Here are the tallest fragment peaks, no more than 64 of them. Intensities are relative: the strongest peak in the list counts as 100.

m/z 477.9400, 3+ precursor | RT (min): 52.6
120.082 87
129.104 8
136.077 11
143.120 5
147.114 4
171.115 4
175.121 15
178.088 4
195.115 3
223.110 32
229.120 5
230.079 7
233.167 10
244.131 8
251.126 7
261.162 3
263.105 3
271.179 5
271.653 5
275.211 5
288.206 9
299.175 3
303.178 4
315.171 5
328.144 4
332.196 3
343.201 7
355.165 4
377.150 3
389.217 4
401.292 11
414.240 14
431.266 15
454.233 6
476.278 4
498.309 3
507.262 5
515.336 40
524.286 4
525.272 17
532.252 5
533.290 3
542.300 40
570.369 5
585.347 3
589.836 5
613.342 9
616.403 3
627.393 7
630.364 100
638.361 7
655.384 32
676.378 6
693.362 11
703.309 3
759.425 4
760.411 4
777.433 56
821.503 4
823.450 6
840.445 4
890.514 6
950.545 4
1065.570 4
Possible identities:
  KDVAQIFN[Deamidated]NILR: very high, 99%
PTMs: deamidation on N8
Calculated monoisotopic mass: 1430.7882 Da
Mass error: +7.0 ppm
Cleavages seen: 10 of 11
Neutral mass: 1430.798 Da
Ions assigned: 120.08 imm(F), 143.12 int. VA-CO, 171.12 int. VA, 175.12 y1, 230.08 int. N[Deamidated]N, 233.17 int. IF-CO, 244.13 b2, 261.16 int. IF, 263.11 int. FN[Deamidated], 271.18 y2-NH3, 271.65 b5^2, 288.21 y2, 299.18 int. VAQ, 343.20 b3, 377.15 int. FN[Deamidated]N, 389.22 y6^2, 401.29 y3, 414.24 b4, 498.31 y4-NH3, 507.26 b9-H2O^2, 515.34 y4, 524.29 b5-H2O, 525.27 b5-NH3, 542.30 b5, 613.34 y5-NH3, 627.39 a6, 630.36 y5, 638.36 b6-NH3, 655.38 b6, 760.41 y6-NH3, 777.43 y6, 890.51 y7

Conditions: The sample was sourced from Homo sapiens. Protease for the digest: trypsin. Peptide fragmentation: HCD.